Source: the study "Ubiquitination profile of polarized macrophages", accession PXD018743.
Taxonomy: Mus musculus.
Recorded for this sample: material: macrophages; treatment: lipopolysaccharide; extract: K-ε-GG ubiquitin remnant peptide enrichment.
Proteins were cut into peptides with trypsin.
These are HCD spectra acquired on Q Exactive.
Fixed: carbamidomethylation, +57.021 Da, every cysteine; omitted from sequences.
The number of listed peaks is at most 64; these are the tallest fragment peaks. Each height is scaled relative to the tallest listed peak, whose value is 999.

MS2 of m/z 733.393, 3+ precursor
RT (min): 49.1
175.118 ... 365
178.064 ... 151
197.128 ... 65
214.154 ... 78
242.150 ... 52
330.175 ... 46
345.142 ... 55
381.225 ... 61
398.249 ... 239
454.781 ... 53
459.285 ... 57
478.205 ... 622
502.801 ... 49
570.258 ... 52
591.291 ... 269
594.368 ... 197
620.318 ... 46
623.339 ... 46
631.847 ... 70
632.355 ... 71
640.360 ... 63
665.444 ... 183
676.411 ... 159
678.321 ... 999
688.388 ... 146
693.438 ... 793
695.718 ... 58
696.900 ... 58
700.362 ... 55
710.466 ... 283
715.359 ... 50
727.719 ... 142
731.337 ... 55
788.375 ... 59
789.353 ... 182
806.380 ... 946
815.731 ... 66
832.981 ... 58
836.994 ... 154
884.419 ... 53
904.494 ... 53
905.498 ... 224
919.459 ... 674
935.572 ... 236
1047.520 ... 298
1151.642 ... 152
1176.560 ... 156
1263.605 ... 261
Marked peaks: y1 (175.118); y4 (478.205); y5 (591.291); y6 (678.321); y7 (806.380); y8 (919.459); y9 (1047.520); y10 (1176.560); y11 (1263.605); b2 (242.150); b3 (398.249); b5 (594.368); b6 (693.438); b7 (935.572); b9 (1151.642); b10^2 (640.360); b11^2 (696.900); y7-H2O (788.375); y7-NH3 (789.353); b3-NH3 (381.225); b6-NH3 (676.411); b7-H2O^2 (459.285); b8-H2O^2 (502.801); b10-NH3^2 (631.847); b11-NH3^2 (688.388); a2 (214.154); a6 (665.444); prec-NH3^3 (727.719); int(PV) (197.128); int(K[GG]S) (330.175); int(SEQ) (345.142)
First choice: QLRPVVK[GG]SEQLQSLGMDR [99%]
Elemental formula: C92H160N30O30S
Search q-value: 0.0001
Precursor neutral mass: 2197.157 Da
Residues whose order the peaks leave open: Q1-L2, P4-V5, G15-D17